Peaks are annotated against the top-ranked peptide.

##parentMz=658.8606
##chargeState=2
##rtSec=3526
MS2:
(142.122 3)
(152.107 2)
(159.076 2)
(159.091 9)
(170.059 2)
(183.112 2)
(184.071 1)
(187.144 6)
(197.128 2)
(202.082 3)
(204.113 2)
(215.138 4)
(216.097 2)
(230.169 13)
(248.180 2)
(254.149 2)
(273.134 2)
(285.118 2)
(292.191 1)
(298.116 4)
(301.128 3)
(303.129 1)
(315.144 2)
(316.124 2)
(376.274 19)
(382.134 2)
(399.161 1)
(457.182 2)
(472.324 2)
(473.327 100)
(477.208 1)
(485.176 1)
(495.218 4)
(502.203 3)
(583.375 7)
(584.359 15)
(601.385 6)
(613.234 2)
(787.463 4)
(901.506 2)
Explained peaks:
* 376.274 = y1 +K(tmt)
* 473.327 = y2 +P
* 601.385 = y3 +Q
* 787.463 = y4 +W
* 901.506 = y5 +N
* 215.138 = b2 +LT
* 583.375 = y3-H2O
* 584.359 = y3-NH3
* 197.128 = b2-H2O
* 254.149 = b3-H2O
* 187.144 = a2
* 159.076 = int(TG)
* 184.071 = int(SN-H2O)
* 202.082 = int(SN)
* 216.097 = int(TGG)
* 273.134 = int(NW-CO)
* 301.128 = int(NW)
* 303.129 = int(TGGS)
* 315.144 = int(WQ)
* 316.124 = int(GGSN)
* 159.091 = imm W
* 230.169 = cleaved tag
Possible peptides:
1) LTGGSNWQPK(tmt) (confidence 0.99)
Modified residues: a TMT 6/10/11-plex tag on K10
Monoisotopic mass: 1315.7087 Da
Mass error: -1.6 ppm
Bond coverage: 6 of 9
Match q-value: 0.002
Protein: Phosphatidylinositol-binding clathrin assembly protein (Picalm, Q7M6Y3)
Taxon: Mus musculus
Precursor neutral mass: 1315.707 Da
Residues whose order the peaks leave open: L1-T2, G3-S5

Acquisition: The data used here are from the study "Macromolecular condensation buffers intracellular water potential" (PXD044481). The sample derives from Mus musculus. Proteolysis: trypsin. Data were collected with HCD fragmentation on Q Exactive.